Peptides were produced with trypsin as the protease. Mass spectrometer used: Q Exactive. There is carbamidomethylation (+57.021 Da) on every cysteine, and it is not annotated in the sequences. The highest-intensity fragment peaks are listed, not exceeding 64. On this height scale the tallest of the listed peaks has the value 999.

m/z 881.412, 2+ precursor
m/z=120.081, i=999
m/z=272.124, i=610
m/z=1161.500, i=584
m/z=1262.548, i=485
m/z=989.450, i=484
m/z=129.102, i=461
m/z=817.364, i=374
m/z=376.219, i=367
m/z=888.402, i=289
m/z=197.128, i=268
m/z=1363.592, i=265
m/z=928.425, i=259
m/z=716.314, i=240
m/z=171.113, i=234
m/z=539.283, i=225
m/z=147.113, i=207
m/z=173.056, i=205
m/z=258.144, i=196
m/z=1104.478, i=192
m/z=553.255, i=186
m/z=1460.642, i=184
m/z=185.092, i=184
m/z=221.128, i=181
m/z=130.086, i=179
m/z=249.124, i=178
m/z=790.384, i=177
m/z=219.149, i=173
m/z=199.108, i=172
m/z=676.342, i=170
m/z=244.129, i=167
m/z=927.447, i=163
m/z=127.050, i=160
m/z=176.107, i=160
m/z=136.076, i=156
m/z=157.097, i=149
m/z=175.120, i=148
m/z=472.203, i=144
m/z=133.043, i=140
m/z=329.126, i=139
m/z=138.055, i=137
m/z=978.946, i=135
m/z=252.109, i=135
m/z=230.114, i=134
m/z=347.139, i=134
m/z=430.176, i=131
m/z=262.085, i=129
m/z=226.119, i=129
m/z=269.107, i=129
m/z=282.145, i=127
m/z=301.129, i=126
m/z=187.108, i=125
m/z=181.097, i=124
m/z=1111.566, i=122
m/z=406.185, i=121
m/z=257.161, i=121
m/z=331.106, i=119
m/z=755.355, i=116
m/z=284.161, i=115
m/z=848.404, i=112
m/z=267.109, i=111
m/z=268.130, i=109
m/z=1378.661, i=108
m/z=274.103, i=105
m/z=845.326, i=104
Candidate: ITSPTTGDTATYFCAR, 0.75; alternatively other, 0.25
Interpreted peaks:
mz,ion
120.081,imm. F
1161.500,y10+
1262.548,y11+
989.450,y8+
817.364,y6+
888.402,y7+
197.128,b2-H2O+
1363.592,y12+
716.314,y5+
171.113,PT-CO internal
173.056,GD internal
1104.478,y9+
553.255,y4+
1460.642,y13+
185.092,SP internal
199.108,PT internal
927.447,b10-H2O+
136.076,imm. Y
157.097,SP-CO internal
175.120,y1+
472.203,PTTGD internal
133.043,imm. C(cam)
181.097,PT-H2O internal
406.185,y3+
755.355,b8-H2O+
284.161,b3-H2O+
274.103,TGD internal